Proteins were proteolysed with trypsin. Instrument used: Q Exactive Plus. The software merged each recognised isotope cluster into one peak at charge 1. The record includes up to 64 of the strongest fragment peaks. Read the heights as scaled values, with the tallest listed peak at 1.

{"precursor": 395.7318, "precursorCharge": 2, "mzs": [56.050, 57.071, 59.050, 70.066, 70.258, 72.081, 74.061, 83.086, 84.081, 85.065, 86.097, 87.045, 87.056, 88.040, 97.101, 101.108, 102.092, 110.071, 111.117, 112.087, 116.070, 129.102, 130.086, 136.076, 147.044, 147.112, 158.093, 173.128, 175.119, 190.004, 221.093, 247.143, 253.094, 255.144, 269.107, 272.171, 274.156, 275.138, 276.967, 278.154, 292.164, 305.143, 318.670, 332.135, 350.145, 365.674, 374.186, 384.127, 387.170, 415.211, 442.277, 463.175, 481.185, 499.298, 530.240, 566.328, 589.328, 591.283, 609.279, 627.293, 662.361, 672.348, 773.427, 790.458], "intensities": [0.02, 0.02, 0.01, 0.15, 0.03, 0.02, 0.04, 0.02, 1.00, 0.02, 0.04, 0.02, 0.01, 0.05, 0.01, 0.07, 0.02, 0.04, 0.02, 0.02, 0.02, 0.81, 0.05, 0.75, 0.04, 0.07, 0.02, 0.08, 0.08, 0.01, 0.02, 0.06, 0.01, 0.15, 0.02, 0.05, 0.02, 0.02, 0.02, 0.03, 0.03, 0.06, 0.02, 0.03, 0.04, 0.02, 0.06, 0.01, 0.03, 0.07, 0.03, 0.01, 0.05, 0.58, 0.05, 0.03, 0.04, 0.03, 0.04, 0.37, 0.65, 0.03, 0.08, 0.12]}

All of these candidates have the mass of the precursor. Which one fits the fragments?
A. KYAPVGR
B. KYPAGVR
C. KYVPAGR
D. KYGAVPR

Candidate D.

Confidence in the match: high
Annotation: 84.081 imm. K-17 | 136.076 imm. Y | 662.361 y6 | 499.298 y5 | 70.066 imm. P | 255.144 y2-17 | 790.458 prec | 175.119 y1 | 101.108 a1 | 272.171 y2 | 442.277 y4 | 292.164 b2 | 275.138 b2-17 | 72.081 imm. V | 221.093 internal YG | 158.093 y1-17 | 112.087 imm. R-17 | 274.156 b2-18